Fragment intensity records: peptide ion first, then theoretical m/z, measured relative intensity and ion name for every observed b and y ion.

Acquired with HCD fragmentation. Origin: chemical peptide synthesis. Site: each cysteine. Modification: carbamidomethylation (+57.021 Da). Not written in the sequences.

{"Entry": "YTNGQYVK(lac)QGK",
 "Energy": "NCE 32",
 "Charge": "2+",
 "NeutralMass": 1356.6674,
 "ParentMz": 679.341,
 "masses": [532.31, 794.44, 979.52, 631.38, 204.13, 332.19, 1093.56, 265.12, 1194.61, 922.50, 147.11, 436.18, 490.26, 379.16, 564.24, 397.72, 826.37, 577.78, 727.30],
 "heights": [999, 879, 655, 601, 581, 523, 520, 518, 340, 200, 90, 81, 56, 56, 52, 35, 21, 12, 11],
 "ann": ["y4", "y6", "y8", "y5", "y2", "y3", "y9", "b2", "y10", "y7", "y1", "b4", "y8++", "b3", "b5", "y6++", "b7", "b9++", "b6"]}

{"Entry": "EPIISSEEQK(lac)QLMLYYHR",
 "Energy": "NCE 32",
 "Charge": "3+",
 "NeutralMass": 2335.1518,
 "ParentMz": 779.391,
 "masses": [175.12, 751.39, 882.43, 312.18, 942.45, 607.30, 995.51, 638.30, 227.10, 1123.57, 898.94, 671.33, 756.38, 1213.59, 931.47, 627.33, 885.42, 453.27, 238.12, 1323.69],
 "heights": [999, 352, 316, 189, 154, 131, 130, 120, 116, 83, 82, 60, 55, 43, 31, 25, 24, 24, 13, 9],
 "ann": ["y1", "y5", "y6", "y2", "y14++", "b10++", "y7", "y4", "b2", "y8", "y13++", "b11++", "b7", "b10", "b15++", "b6", "b8", "b4", "y3++", "y9"]}

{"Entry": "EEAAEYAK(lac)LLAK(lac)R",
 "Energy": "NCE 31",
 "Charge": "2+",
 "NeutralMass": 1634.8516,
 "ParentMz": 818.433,
 "masses": [1106.66, 943.59, 446.27, 672.44, 559.36, 872.56, 1235.70, 175.12, 259.09, 330.13, 375.24, 1306.74, 401.17, 1377.77, 530.21, 764.31, 693.27, 1077.51, 553.83, 964.43, 1190.59, 472.30, 436.78, 1506.82, 1261.63],
 "heights": [999, 999, 795, 772, 767, 725, 585, 578, 532, 413, 394, 282, 214, 205, 134, 88, 40, 37, 33, 33, 22, 21, 8, 6, 4],
 "ann": ["y8", "y7", "y3", "y5", "y4", "y6", "y9", "y1", "b2", "b3", "y2", "y10", "b4", "y11", "b5", "b7", "b6", "b9", "y8++", "b8", "b10", "y7++", "y6++", "y12", "b11"]}

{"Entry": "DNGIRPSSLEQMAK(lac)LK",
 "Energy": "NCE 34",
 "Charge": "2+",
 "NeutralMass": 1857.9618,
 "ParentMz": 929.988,
 "masses": [1399.66, 872.47, 1197.59, 260.20, 1069.53, 1599.78, 460.31, 147.11, 599.30, 1328.63, 531.35, 556.28, 940.48, 1303.69, 1712.86, 287.10, 535.27, 662.39, 664.82, 827.40, 790.45, 800.39, 700.34, 230.08, 919.49, 400.18, 740.37, 1459.79],
 "heights": [999, 613, 531, 516, 497, 489, 479, 395, 358, 270, 251, 246, 234, 204, 178, 157, 148, 141, 129, 81, 75, 74, 60, 57, 42, 35, 35, 31],
 "ann": ["b13", "y15++", "b11", "y2", "b10", "b14", "y3", "y1", "b11++", "b12", "y4", "b5", "b9", "y11", "b15", "b3", "b10++", "y5", "b12++", "b8", "y6", "b14++", "b13++", "b2", "y7", "b4", "b7", "y12"]}

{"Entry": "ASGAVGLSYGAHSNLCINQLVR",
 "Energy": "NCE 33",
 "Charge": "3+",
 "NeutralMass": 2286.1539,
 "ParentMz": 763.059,
 "masses": [951.49, 1216.65, 216.10, 287.14, 866.43, 175.12, 677.36, 1129.61, 1353.71, 902.49, 629.37, 741.39, 1481.76, 1001.02, 922.98, 822.92, 1015.57, 159.08, 386.20, 742.46, 712.88, 1065.05, 515.33, 274.19],
 "heights": [999, 786, 683, 584, 545, 441, 427, 388, 387, 343, 282, 252, 238, 229, 222, 221, 168, 147, 143, 139, 135, 103, 93, 83],
 "ann": ["y17++", "y10", "b3", "b4", "y15++", "y1", "y11++", "y9", "y11", "y7", "y5", "y13++", "y13", "y18++", "y16++", "y14++", "y8", "b2", "b5", "y6", "y12++", "y20++", "y4", "y2"]}

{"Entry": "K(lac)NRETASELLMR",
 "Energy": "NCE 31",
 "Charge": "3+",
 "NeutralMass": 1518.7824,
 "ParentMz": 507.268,
 "masses": [175.12, 532.33, 748.40, 306.16, 661.37, 351.18, 988.47, 772.39, 701.36, 315.17, 660.34, 600.31, 859.43, 494.74, 603.32, 430.22, 386.70, 471.27, 819.44, 210.13, 551.28, 300.66, 1101.55, 266.67],
 "heights": [999, 937, 490, 486, 482, 396, 395, 271, 220, 185, 181, 140, 108, 108, 95, 80, 73, 61, 42, 41, 40, 34, 25, 20],
 "ann": ["y1", "y4", "y6", "y2", "y5", "b5++", "b8", "b6", "b5", "b2", "y11++", "b4", "b7", "b8++", "y10++", "b7++", "b6++", "b3", "y7", "y3++", "b9++", "b4++", "b9", "y4++"]}

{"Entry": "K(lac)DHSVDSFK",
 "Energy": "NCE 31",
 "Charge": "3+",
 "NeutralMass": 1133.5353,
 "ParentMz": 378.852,
 "masses": [147.11, 496.24, 381.21, 453.21, 540.24, 294.18, 467.72, 682.34, 227.11, 270.62, 421.19, 841.37, 639.31, 320.16, 316.15, 410.20, 377.67, 754.34, 819.40],
 "heights": [999, 165, 150, 89, 77, 73, 55, 53, 44, 42, 20, 20, 18, 18, 18, 16, 14, 10, 3],
 "ann": ["y1", "y4", "y3", "b3", "b4", "y2", "y8++", "y6", "b3++", "b4++", "b7++", "b7", "b5", "b5++", "b2", "y7++", "b6++", "b6", "y7"]}

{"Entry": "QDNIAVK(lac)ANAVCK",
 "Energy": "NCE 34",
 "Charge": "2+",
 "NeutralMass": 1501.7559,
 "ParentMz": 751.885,
 "masses": [147.11, 244.09, 358.14, 471.22],
 "heights": [999, 707, 672, 277],
 "ann": ["y1", "b2", "b3", "b4"]}

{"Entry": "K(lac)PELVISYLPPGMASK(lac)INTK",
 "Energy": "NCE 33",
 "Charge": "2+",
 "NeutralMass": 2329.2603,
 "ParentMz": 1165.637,
 "masses": [1215.64, 639.37, 298.18, 427.22, 540.30, 1118.59, 1328.72, 147.11, 1021.53, 1578.82, 362.20, 833.47, 762.44, 1691.90, 752.46, 1002.55, 475.29, 675.40, 1115.63],
 "heights": [999, 230, 212, 207, 201, 137, 99, 89, 77, 72, 66, 59, 56, 54, 53, 52, 50, 40, 36],
 "ann": ["y11", "b5", "b2", "b3", "b4", "y10", "y12", "y1", "y9", "y14", "y3", "y7", "y6", "y15", "b6", "b8", "y4", "y5", "b9"]}